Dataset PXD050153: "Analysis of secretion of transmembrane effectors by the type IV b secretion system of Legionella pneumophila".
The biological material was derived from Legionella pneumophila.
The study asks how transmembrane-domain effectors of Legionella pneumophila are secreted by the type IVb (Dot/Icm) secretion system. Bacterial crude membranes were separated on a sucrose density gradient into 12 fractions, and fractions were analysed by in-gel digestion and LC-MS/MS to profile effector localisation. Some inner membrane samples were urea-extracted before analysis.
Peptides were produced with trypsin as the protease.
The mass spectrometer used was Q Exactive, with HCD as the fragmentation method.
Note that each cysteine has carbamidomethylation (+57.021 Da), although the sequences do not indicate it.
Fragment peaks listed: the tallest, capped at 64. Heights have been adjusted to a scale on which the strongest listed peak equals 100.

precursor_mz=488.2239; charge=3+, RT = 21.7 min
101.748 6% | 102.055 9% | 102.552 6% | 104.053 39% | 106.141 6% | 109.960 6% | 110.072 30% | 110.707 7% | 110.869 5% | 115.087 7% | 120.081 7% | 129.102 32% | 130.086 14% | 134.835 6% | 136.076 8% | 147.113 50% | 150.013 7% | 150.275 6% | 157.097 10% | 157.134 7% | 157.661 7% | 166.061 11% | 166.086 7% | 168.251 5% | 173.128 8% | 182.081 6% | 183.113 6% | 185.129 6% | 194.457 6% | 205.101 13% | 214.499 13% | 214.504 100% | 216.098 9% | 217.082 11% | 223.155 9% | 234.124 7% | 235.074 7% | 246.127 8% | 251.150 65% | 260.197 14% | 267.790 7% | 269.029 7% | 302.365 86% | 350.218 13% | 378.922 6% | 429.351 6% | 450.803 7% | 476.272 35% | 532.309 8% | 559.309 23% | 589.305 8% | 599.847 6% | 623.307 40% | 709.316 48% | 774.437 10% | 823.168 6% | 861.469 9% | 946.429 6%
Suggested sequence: LHVDEDMM(ox)SEIK 90%; else LHVDEDM(ox)MSEIK 5%
The doubt is over which residue is modified.
Elemental formula: C60H99N15O23S2 | Calculated mass: 1461.6480 Da | Precursor mass error: +1.3 ppm | Intensity explained: 46% | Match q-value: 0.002 | From protein: Signal recognition particle protein (ffh, A0AAP3HFS4) | Protein positions: 195-206
Fragment matches for the leading candidate:
* 147.11 = y1
* 260.20 = y2
* 476.27 = y4
* 623.31 = y5
* 251.15 = b2
* 350.22 = b3
* 709.32 = b6
* 129.10 = y1-H2O
* 130.09 = y1-NH3
* 559.31 = y5-CH4SO
* 223.16 = a2
* 102.06 = imm(E)
* 104.05 = imm(M)
* 110.07 = imm(H)